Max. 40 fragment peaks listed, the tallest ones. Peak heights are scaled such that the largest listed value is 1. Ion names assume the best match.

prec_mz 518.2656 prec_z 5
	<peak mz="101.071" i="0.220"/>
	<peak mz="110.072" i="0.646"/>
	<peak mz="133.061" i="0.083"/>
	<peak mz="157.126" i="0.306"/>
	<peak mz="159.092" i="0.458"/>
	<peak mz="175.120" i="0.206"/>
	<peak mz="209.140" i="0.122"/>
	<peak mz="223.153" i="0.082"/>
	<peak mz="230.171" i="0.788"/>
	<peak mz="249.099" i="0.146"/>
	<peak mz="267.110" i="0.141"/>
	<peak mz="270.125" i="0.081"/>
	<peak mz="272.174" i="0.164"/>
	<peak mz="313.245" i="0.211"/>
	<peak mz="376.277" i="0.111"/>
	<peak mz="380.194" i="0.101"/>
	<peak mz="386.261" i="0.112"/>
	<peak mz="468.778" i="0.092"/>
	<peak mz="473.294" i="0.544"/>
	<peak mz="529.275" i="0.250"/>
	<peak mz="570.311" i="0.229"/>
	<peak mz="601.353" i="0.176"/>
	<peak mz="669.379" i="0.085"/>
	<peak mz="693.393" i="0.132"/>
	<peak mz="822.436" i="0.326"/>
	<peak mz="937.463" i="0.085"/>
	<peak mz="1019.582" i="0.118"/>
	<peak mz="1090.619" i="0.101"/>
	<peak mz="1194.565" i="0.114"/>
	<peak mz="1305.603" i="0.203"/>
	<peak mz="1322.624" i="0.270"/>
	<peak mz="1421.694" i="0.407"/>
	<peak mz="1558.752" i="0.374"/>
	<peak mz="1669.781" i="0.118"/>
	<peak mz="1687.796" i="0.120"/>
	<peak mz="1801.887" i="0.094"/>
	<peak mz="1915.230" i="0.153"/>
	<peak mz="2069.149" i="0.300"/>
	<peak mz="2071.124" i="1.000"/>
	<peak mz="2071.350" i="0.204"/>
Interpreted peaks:
175.120: y1 +R
272.174: y2 +P
693.393: y5 +HQR
822.436: y6 +E
937.463: y7 +D
1194.565: y9 +QE
1322.624: y10 +Q
1421.694: y11 +V
1558.752: y12 +H
1687.796: y13 +E
473.294: b2 +DK(tmt)
601.353: b3 +Q
1305.603: y10-NH3
1669.781: y13-H2O
249.099: internal-EH-H2O
267.110: internal-EH
380.194: internal-LEH
101.071: Imm-Q
110.072: Imm-H
159.092: Imm-W
230.171: cleaved tag
Best hit: DK(tmt)QWLEHVQQEDEHQRPR (0.99)
Calculated monoisotopic mass: 2586.2890 Da; Precursor error: +1.0 ppm; From protein: Intersectin-1 (ITSN1, Q15811); Protein positions: 657-674; Species: Homo sapiens

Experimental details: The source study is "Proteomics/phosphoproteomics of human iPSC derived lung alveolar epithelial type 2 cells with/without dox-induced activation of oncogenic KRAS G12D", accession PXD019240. This one is from Homo sapiens. Experimental condition: strain: iPSC line with NKX2-1 GFP and SFTPC tdTomato reporters; material: iPSC-derived alveolar epithelial type 2 cells; genotype: doxycycline-inducible KRAS G12D in AAVS1; extract: whole proteome; tmt mix: doxycycline vs vehicle. Protease: trypsin. Data were collected on Q Exactive HF-X. Fragment peaks have been charge-reduced to 1+ wherever their charge could be determined.